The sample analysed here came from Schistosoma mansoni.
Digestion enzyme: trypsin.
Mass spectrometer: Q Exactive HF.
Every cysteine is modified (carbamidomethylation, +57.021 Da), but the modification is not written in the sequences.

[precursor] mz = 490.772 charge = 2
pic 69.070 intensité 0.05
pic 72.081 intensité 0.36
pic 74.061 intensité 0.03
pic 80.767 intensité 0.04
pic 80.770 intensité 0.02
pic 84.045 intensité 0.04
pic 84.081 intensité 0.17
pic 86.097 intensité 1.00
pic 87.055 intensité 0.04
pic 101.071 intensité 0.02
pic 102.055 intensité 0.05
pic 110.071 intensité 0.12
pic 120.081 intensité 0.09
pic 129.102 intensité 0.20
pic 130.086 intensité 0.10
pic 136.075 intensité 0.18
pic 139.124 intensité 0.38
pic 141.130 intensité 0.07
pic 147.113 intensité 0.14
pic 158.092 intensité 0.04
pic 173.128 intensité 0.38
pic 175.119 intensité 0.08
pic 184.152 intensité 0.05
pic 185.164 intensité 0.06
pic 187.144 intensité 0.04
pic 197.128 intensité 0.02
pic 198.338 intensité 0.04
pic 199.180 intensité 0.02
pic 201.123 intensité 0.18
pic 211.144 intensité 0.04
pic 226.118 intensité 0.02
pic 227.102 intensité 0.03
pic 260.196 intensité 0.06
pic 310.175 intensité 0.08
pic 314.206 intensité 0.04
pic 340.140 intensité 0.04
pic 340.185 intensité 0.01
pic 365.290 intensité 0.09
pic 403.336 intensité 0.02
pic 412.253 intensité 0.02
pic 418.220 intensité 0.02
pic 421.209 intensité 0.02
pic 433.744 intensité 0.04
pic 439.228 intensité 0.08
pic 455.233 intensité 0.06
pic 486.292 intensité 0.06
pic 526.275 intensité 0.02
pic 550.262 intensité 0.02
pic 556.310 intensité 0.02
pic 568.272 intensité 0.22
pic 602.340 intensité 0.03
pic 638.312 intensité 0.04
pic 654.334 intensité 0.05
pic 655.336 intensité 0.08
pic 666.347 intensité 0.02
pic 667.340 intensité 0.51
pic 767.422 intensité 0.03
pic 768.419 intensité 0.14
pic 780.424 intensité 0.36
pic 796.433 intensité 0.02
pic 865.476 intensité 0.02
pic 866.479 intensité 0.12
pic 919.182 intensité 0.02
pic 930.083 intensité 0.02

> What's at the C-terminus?
Arginine (R).

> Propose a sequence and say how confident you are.
1) SLIVEYTR (secure)

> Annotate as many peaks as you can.
175.12: y1 | 439.23: y3 | 568.27: y4 | 667.34: y5 | 780.42: y6 | 201.12: b2 | 314.21: b3 | 158.09: y1-NH3 | 550.26: y4-H2O | 173.13: a2 | 72.08: imm(V) | 74.06: imm(T) | 84.05: imm(E-H2O) | 86.10: imm(L/I) | 102.06: imm(E) | 136.08: imm(Y)

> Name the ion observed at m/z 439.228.
For m/z 439.228, the assignment is y3: the last 3 residues (YTR), charge 1+.

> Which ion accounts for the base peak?
The ion imm(L/I) gives the peak at m/z 86.097; it corresponds to the immonium ion of leucine or isoleucine.

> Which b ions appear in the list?
b2 and b3.

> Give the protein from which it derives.
Mannosyl-oligosaccharide glucosidase (A0A3Q0KDF2), residues 650 to 657.